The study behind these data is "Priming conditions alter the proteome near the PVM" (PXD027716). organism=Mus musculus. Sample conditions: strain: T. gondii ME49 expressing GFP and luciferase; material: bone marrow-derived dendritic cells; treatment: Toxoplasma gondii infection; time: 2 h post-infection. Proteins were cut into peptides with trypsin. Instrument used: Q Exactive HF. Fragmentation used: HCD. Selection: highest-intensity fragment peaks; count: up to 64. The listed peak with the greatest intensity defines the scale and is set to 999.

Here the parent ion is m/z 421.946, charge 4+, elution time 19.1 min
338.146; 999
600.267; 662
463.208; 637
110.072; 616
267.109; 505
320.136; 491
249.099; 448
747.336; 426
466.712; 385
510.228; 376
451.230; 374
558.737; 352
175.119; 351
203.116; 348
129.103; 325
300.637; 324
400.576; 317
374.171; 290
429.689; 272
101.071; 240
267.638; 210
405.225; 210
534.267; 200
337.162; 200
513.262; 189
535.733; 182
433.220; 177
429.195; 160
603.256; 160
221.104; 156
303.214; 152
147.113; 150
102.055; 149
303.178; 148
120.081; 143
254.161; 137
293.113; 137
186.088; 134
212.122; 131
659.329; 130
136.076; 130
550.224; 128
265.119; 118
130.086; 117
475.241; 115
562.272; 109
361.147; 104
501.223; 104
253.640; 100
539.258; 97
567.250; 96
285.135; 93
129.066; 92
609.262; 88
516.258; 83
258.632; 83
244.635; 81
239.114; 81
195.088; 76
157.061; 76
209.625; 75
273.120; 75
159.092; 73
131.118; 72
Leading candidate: EHAITNSGQFHC[Carbamidomethyl]QR (secure)
Formula: C69H105N25O23S
Explained intensity: 66%
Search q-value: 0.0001
From protein: Nck-associated protein 1-like (Nckap1l, Q8K1X4)
Residues: 327-340
Species: Mus musculus
Observed mass: 1683.755 Da
Labelled peaks:
- 101.071: Q immonium
- 102.055: a(1)
- 110.072: H immonium
- 120.081: F immonium
- 175.119: y(1)
- 186.088: internal GQ
- 239.114: a(2)
- 249.099: b(2)-H2O
- 267.109: b(2)
- 267.638: b(5)-H2O++
- 273.120: internal SGQ
- 285.135: internal FH
- 300.637: y(4)++
- 303.178: y(2)
- 320.136: b(3)-H2O
- 338.146: b(3)
- 374.171: y(5)++
- 429.689: y(6)-NH3++
- 433.220: b(4)-H2O
- 451.230: b(4)
- 463.208: y(3)
- 466.712: y(7)++
- 501.223: y(8)-H2O++
- 510.228: y(8)++
- 534.267: b(5)-H2O
- 558.737: y(9)-NH3++
- 567.250: y(9)++
- 600.267: y(4)
- 609.262: y(10)-NH3++
- 747.336: y(5)
Probably mixed in: RPM[Oxidation]SDPSWNR (3+), giving b(2) 254.161, y(3) 475.241, y(4) 562.272, b(5) 603.256, y(5) 659.329